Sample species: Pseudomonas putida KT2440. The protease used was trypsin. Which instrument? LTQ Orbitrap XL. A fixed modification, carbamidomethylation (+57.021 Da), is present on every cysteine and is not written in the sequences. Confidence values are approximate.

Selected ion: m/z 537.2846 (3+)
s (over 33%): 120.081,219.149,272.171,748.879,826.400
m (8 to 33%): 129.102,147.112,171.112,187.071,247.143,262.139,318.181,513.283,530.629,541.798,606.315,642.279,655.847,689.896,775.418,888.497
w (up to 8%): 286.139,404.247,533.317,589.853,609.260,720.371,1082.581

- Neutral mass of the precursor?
  The expression (m/z − 1.00728) × 3 evaluates to 1608.832 Da.

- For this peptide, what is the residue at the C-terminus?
  K (lysine).

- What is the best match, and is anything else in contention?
  IGEVEGHIEEIGTVK (99%)

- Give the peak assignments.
  129.102: y(1)-H2O
147.112: y(1)
171.112: b(2)
187.071: GE internal
286.139: GEV internal
404.247: y(4)
513.283: y(9)^2
541.798: y(10)^2
606.315: y(11)^2
655.847: y(12)^2
720.371: y(13)^2
748.879: y(14)^2
775.418: y(7)
888.497: y(8)
1082.581: y(10)